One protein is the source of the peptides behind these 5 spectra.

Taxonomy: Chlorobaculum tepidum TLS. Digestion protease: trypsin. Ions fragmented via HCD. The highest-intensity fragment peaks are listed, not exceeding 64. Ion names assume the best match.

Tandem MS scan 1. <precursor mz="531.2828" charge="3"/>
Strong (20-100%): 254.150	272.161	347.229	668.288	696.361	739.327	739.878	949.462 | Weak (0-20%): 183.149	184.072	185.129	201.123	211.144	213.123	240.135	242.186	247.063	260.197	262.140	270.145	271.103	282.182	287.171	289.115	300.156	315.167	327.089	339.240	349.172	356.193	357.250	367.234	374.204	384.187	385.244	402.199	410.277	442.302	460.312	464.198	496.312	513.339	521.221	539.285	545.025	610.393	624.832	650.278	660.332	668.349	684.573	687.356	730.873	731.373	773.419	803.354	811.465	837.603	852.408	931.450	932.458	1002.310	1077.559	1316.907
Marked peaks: 183.149: internal PI-CO, 185.129: internal IA, 201.123: b2, 211.144: internal PI, 240.135: b3-H2O, 242.186: internal LK, 262.140: y2, 282.182: internal PIA, 289.115: internal SGSG, 315.167: internal GSGL, 339.240: internal LKP, 349.172: y3, 374.204: a5, 384.187: b5-H2O, 402.199: b5, 410.277: internal KPIA, 464.198: y4, 521.221: y5, 539.285: y10²⁺, 650.278: y6-H2O, 668.288: y6, 687.356: y14-H2O²⁺, 696.361: y14²⁺, 730.873: y15-H2O²⁺, 731.373: y15-H2O²⁺ isotope, 739.327: y7, 739.878: y15²⁺, 852.408: y8, 931.450: y9-H2O, 949.462: y9, 1077.559: y10
Leading candidate: ISGSGLKPIAFGDSDK - 99%

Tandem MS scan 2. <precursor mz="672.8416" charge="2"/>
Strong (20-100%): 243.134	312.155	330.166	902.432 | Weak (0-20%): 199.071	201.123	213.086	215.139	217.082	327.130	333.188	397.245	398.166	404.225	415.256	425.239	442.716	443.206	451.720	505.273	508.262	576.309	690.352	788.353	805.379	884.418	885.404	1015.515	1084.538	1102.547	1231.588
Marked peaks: 199.071: internal ES-H2O, 201.123: internal SL, 213.086: internal PD, 215.139: a2, 217.082: internal ES, 243.134: b2, 312.155: b3-H2O, 327.130: internal PDN, 330.166: b3, 333.188: y3, 398.166: internal PDNA, 404.225: y4, 425.239: b4-H2O, 442.716: y9-H2O²⁺, 443.206: y9-NH3²⁺, 451.720: y9²⁺, 505.273: y5, 508.262: y10²⁺, 576.309: y6, 690.352: y7, 788.353: y8-NH3, 805.379: y8, 884.418: y9-H2O, 885.404: y9-NH3, 902.432: y9, 1015.515: y10, 1084.538: y11-H2O, 1102.547: y11, 1231.588: y12
Leading candidate: LESLPDNATASAR - 99%

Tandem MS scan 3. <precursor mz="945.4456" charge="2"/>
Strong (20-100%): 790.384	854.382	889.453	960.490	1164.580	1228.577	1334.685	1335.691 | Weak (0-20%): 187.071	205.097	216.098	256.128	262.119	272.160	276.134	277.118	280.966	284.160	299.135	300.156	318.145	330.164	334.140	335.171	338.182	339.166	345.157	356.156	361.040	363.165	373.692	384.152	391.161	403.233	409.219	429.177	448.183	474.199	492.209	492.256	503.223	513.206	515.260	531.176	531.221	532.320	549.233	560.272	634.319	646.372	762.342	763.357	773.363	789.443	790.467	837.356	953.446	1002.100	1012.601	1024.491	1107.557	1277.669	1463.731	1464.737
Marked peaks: 216.098: b3, 262.119: internal GGF, 276.134: internal GFA, 284.160: internal VPS, 299.135: internal PSN, 300.156: internal EGI, 334.140: internal GFE, 335.171: a4, 338.182: y2, 345.157: b4-H2O, 363.165: b4, 391.161: internal GGFE, 409.219: y3, 474.199: b5-H2O, 492.209: b5, 492.256: y4-CH4SO, 531.221: b6-H2O, 549.233: b6, 790.384: y7-CH4SO, 837.356: y7-NH3, 854.382: y7, 889.453: y8-CH4SO, 953.446: y8, 960.490: y9-CH4SO, 1024.491: y9, 1107.557: y10-CH4SO, 1164.580: y11-CH4SO, 1228.577: y11, 1277.669: y12-CH4SO, 1334.685: y13-CH4SO, 1335.691: y13-CH4SO isotope, 1463.731: y14-CH4SO, 1464.737: y14-CH4SO isotope
Leading candidate: TGGFEGIGFAVPSNM[Oxidation]AYR - 99%

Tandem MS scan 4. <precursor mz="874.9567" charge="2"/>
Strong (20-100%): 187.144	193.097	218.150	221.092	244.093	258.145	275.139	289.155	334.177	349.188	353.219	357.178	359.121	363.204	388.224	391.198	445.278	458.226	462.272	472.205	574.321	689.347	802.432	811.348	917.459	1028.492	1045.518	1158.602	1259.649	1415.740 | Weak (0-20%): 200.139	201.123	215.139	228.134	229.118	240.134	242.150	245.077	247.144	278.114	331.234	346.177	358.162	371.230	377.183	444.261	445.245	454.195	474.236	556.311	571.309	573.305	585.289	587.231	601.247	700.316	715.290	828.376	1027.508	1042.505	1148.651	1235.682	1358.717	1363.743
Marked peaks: 187.144: internal TI-CO, 193.097: a2, 200.139: y2-H2O, 201.123: y2-NH3, 215.139: internal TI, 218.150: y2, 221.092: b2, 228.134: internal NI, 229.118: internal DI, 240.134: internal GVT-H2O, 242.150: internal IQ, 244.093: internal QD, 245.077: internal DE, 258.145: internal GVT, 331.234: y3, 334.177: b3, 357.178: internal IQD, 358.162: internal IDE, 359.121: internal DEN, 363.204: a4, 371.230: internal LGVT, 391.198: b4, 445.278: y4, 458.226: internal TIQD, 472.205: internal QDID, 556.311: y5-H2O, 573.305: b6-H2O, 574.321: y5, 689.347: y6, 802.432: y7, 917.459: y8, 1027.508: y9-H2O, 1028.492: y9-NH3, 1045.518: y9, 1158.602: y10, 1259.649: y11, 1358.717: y12, 1415.740: y13
Leading candidate: GYLGVTIQDIDENIAK - 99%

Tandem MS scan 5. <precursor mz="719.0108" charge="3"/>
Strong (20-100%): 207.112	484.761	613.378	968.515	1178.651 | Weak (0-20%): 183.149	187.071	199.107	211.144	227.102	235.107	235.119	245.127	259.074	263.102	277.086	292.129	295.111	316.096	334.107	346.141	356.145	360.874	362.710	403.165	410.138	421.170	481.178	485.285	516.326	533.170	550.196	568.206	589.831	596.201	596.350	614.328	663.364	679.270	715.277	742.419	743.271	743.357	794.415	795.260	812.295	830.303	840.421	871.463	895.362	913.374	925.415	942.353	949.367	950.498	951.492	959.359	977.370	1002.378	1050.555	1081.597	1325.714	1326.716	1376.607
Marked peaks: 183.149: internal PL-CO, 187.071: internal GE, 199.107: internal PE-CO, 207.112: a2, 211.144: internal PL, 227.102: internal PE, 235.107: b2, 245.127: internal FP, 259.074: internal EM[Oxidation]-H2O, 263.102: internal FD, 277.086: internal EM[Oxidation], 292.129: b3, 295.111: internal M[Oxidation]F, 316.096: internal GEM[Oxidation]-H2O, 334.107: internal GEM[Oxidation], 356.145: internal PEE, 362.710: y6-H2O²⁺, 403.165: b4-H2O, 410.138: internal M[Oxidation]FD, 421.170: b4, 481.178: internal FGEM[Oxidation], 484.761: y8²⁺, 516.326: y4, 550.196: b5-H2O, 568.206: b5, 589.831: y10²⁺, 596.350: y5-NH3, 613.378: y5, 663.364: y11²⁺, 715.277: b6, 742.419: y6, 794.415: y13²⁺, 812.295: b7-H2O, 830.303: b7, 871.463: y7, 913.374: b8-CH4SO, 950.498: y8-H2O, 951.492: y8-NH3, 959.359: b8-H2O, 968.515: y8, 977.370: b8, 1081.597: y9, 1178.651: y10, 1325.714: y11, 1326.716: y11 isotope
Leading candidate: SFGEM[Oxidation]FDFPLPEEPNVRK - 99%

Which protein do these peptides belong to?
Serine protease (CT1447, Q8KCH4).

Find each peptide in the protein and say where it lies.
SFGEMFDFPLPEEPNVRK (104-121), ISGSGLKPIAFGDSDK (180-195), TGGFEGIGFAVPSNMAYR (272-289), GYLGVTIQDIDENIAK (303-318), LESLPDNATASAR (394-406).

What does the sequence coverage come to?
16% coverage, from 81 of 505 residues.